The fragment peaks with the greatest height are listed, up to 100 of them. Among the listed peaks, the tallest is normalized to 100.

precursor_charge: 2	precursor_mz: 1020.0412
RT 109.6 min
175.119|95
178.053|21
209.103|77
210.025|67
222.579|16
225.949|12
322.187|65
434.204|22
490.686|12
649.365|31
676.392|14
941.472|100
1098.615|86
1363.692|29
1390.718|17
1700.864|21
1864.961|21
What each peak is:
y7	941.472
y1	175.119
b10	1098.615
b2	209.103
b3	322.187
y5	649.365
y11	1363.692
y3-NH3	434.204
b16	1864.961
y14-NH3	1700.864
b12	1390.718
b6	676.392
Top hit: AHLPTRPLPDYEVVFER
How sure: 0.90
PTMs: none | Calculated monoisotopic mass: 2038.0636 Da | Error: +2.1 ppm | From protein: Enoyl-CoA hydratase/isomerase domain-containing protein (LtaPh_3633800, A0A640KUU3) | Location: 862-878 | Protein's organism: Leishmania tarentolae | Observed mass: 2038.068 Da

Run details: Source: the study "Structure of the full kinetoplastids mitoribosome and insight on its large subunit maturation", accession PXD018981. Species listed for the study: Leishmania tarentolae and Trypanosoma cruzi cruzi. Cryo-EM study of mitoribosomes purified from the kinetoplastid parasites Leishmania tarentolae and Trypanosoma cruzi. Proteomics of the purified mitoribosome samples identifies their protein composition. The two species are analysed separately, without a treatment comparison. Proteolytic enzyme: trypsin. Which instrument and fragmentation? Q Exactive and HCD.